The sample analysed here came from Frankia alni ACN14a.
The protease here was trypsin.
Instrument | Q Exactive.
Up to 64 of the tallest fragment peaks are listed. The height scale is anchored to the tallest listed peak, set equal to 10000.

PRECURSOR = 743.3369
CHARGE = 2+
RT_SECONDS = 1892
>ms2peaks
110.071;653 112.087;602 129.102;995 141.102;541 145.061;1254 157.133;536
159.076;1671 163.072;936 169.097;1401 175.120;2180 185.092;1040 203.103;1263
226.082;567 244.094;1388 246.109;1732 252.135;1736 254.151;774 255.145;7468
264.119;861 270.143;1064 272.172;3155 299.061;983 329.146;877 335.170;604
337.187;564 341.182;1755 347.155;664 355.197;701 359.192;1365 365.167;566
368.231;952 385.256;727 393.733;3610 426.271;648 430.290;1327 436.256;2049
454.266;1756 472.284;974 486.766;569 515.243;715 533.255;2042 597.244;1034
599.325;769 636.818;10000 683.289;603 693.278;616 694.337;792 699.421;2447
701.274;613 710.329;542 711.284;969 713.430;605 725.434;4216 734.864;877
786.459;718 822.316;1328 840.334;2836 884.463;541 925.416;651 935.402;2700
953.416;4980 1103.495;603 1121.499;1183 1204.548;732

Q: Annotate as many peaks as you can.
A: 110.07 Imm-H; 145.06 y2-H2O; 163.07 y2; 226.08 b2-H2O; 244.09 b2; 246.11 y3-H2O; 252.14 internal PAT-H2O; 264.12 y3; 270.14 internal PAT; 347.16 y4-H2O; 365.17 y4; 515.24 y6-H2O; 533.26 y6; 683.29 a6; 693.28 b6-H2O; 711.28 b6; 822.32 b7-H2O; 840.33 b7; 925.42 a8; 935.40 b8-H2O; 953.42 b8; 1103.50 b10-H2O; 1121.50 b10; 1204.55 b11-H2O

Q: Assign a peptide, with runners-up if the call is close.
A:
1. ENLC(+57.02)GHELPATTGS, probability 99%

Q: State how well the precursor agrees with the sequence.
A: The calculated m/z comes out at 743.3356, for an error of +1.8 ppm.

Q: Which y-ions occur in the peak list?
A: y2, y3, y4 and y6.

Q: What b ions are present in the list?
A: b2, b6, b7, b8 and b10.